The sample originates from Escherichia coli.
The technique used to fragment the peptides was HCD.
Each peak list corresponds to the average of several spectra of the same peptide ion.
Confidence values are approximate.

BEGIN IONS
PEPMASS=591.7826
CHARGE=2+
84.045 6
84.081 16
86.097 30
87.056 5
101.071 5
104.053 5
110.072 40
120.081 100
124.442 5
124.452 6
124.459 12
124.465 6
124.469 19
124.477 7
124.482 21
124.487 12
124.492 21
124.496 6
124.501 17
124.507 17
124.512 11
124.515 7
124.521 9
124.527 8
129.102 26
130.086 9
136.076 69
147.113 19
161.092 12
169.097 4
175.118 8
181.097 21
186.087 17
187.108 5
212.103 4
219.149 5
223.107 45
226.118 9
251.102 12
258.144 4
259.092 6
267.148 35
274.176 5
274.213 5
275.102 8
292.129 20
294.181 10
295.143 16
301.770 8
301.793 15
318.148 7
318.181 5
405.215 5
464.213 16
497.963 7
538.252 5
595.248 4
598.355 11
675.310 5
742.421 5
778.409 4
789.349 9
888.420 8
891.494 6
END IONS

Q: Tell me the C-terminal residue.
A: Lysine, i.e. K.

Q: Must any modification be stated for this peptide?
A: None to report.

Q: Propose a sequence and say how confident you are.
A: FFVNHDEFK
Estimated confidence: 0.99

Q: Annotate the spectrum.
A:
147.113: y_1
294.181: y_2
538.252: y_4
675.310: y_5
789.349: y_6
888.420: y_7
295.143: b_2
129.102: y_1-H2O
130.086: y_1-NH3
405.215: y_3-H2O
267.148: a_2
84.045: imm E-H2O
84.081: imm K-NH3
87.056: imm N
110.072: imm H
120.081: imm F

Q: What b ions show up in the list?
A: b2.

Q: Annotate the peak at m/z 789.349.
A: m/z 789.349 = y_6; the last 6 residues (NHDEFK), charge 1+.

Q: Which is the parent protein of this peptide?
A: Guanylate kinase (gmk, P60546), residues 55 to 63.

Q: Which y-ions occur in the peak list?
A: y1, y2, y4, y5, y6 and y7.